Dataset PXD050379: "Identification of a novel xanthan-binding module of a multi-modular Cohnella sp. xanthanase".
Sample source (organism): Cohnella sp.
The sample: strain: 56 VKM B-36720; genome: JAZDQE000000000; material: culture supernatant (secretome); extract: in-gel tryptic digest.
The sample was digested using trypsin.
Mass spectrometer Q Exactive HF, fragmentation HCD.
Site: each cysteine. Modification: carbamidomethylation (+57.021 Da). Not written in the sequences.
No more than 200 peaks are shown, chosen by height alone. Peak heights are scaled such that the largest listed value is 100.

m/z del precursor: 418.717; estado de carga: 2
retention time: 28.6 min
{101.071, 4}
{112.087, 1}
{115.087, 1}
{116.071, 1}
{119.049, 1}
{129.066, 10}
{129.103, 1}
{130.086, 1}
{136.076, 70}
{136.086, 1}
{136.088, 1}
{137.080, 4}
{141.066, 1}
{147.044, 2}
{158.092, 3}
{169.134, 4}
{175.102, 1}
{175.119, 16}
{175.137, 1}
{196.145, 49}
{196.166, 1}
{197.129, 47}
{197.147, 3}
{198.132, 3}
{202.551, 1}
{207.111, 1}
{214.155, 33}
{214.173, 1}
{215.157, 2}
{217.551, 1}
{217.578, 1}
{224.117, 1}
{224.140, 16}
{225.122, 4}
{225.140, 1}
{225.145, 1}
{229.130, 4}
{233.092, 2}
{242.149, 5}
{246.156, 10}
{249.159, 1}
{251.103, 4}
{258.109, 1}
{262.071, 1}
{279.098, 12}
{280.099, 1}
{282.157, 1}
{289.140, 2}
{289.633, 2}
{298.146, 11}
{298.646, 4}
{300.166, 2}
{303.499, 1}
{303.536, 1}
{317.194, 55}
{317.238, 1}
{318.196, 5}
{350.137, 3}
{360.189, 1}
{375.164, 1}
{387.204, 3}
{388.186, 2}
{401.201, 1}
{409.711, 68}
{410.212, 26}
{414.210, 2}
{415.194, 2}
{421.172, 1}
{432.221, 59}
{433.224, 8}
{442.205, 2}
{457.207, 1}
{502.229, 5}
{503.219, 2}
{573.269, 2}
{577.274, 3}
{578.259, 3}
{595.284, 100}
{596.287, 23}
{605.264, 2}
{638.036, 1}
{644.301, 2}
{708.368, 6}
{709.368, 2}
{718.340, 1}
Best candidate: QIYDAAR
Est. probability: 0.99
PTMs: none
Source protein: Type II secretion system protein (KB449_05070, A0ABT6TDA9)
Protein positions: 60-66
Precursor neutral mass: 835.419 Da
Residues the ladder does not order: none
Peak identities:
101.071: a1
112.087: imm R-NH3
136.076: imm Y
137.080: imm Y 13C
158.092: y1-NH3
175.119: y1
214.155: a2
215.157: a2 13C
224.140: b2-H2O
225.122: b2-NH3
225.145: b2-H2O 13C
229.130: y2-NH3
242.149: b2
246.156: y2
251.103: internal YD-CO
258.109: internal DAA
279.098: internal YD
280.099: internal YD 13C
289.140: y5-H2O(2+)
289.633: y5-NH3(2+)
298.146: y5(2+)
298.646: y5(2+) 13C
300.166: y3-NH3
317.194: y3
318.196: y3 13C
350.137: internal YDA
387.204: b3-H2O
388.186: b3-NH3
409.711: precursor-H2O(2+)
410.212: precursor-H2O(2+) 13C
414.210: y4-H2O
415.194: y4-NH3
421.172: internal YDAA
432.221: y4
433.224: y4 13C
502.229: b4-H2O
503.219: b4-NH3
573.269: b5-H2O
577.274: y5-H2O
578.259: y5-NH3
595.284: y5
596.287: y5 13C
644.301: b6-H2O
708.368: y6
709.368: y6 13C